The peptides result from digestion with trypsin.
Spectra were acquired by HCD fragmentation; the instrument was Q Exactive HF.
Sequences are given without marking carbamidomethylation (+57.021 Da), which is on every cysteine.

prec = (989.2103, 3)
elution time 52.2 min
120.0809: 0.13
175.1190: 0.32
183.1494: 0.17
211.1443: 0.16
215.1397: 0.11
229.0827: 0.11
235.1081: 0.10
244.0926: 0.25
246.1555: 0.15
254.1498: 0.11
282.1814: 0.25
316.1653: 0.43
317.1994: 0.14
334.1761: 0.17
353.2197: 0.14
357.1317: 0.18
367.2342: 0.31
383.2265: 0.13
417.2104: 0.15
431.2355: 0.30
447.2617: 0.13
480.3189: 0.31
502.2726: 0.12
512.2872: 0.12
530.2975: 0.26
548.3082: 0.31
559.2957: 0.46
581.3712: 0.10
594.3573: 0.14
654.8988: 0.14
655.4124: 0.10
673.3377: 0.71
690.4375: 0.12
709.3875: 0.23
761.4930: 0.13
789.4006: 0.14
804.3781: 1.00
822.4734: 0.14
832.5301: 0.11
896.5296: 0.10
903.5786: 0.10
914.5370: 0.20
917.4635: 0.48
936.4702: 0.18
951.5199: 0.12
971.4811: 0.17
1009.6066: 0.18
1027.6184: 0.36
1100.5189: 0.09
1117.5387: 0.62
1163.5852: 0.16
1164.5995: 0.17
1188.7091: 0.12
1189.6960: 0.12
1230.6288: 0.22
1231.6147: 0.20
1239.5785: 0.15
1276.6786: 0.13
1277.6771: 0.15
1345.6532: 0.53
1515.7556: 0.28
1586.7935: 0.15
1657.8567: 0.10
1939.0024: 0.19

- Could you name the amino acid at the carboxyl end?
  R (arginine).

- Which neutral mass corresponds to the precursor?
  A neutral mass of 2964.609 Da follows from (m/z − 1.00728) × 3.

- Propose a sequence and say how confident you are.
  FSVLTPVGLLPIAAAGIDIEALMNGANAAR [99%]

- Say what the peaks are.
  120.0809 (imm. F) | 175.1190 (y1) | 183.1494 (int(LP-CO)) | 211.1443 (int(LP)) | 215.1397 (int(LT)) | 235.1081 (b2) | 246.1555 (y2) | 254.1498 (int(PVG)) | 282.1814 (int(PIA)) | 316.1653 (b3-H2O) | 334.1761 (b3) | 353.2197 (int(PIAA)) | 367.2342 (int(PVGL)) | 431.2355 (y4) | 447.2617 (b4) | 480.3189 (int(PVGLL)) | 502.2726 (y5) | 530.2975 (b5-H2O) | 548.3082 (b5) | 559.2957 (y6) | 673.3377 (y7) | 804.3781 (y8) | 896.5296 (b9-H2O) | 914.5370 (b9) | 917.4635 (y9) | 971.4811 (y10-NH3) | 1009.6066 (b10-H2O) | 1027.6184 (b10) | 1100.5189 (y11-NH3) | 1117.5387 (y11) | 1230.6288 (y12) | 1345.6532 (y13) | 1515.7556 (y15) | 1586.7935 (y16) | 1939.0024 (y20)

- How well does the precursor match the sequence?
  Theory gives m/z 989.2108; the error is then -0.5 ppm.

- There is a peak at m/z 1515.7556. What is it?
  For m/z 1515.7556, the assignment is y15: the last 15 residues (GIDIEALMNGANAAR), charge 1+.